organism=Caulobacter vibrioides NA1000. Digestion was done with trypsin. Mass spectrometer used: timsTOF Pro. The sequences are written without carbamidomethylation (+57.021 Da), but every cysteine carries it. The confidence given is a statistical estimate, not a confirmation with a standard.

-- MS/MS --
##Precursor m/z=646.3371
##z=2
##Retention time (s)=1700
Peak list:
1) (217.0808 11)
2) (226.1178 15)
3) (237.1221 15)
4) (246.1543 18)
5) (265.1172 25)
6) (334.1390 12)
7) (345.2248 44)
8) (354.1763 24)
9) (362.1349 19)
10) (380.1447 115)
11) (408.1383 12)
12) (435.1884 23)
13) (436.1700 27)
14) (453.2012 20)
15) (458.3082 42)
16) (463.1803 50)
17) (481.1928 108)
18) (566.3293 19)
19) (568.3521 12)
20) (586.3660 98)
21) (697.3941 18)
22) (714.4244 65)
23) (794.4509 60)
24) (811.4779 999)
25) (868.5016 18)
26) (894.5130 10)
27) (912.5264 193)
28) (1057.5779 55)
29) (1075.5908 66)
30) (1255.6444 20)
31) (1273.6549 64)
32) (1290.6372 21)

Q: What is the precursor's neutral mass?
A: 1290.660 Da, which is the difference m/z − 1.00728 multiplied by 2.

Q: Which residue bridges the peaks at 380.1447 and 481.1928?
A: A residue mass of 101.0477, that of threonine (T), matches the observed gap of 101.0481.

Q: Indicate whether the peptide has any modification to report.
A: No modification to report.

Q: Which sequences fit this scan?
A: TDYTPQQIVAR (99%)

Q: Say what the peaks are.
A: 217.0808 is b2 | 226.1178 is int PQ | 237.1221 is int YT-CO | 246.1543 is y2 | 265.1172 is int YT | 345.2248 is y3 | 354.1763 is int PQQ | 362.1349 is b3-H2O | 380.1447 is b3 | 453.2012 is a4 | 458.3082 is y4 | 463.1803 is b4-H2O | 481.1928 is b4 | 566.3293 is int PQQIV | 586.3660 is y5 | 697.3941 is y6-NH3 | 714.4244 is y6 | 794.4509 is y7-NH3 | 811.4779 is y7 | 894.5130 is y8-H2O | 912.5264 is y8 | 1057.5779 is y9-H2O | 1075.5908 is y9

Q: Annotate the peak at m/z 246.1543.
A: The ion y2 gives the peak at m/z 246.1543; it corresponds to the last 2 residues (AR), charge 1+.

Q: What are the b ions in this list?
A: b2, b3 and b4.

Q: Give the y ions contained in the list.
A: y2, y3, y4, y5, y6, y7, y8 and y9.

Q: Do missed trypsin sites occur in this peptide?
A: Missed cleavages: none.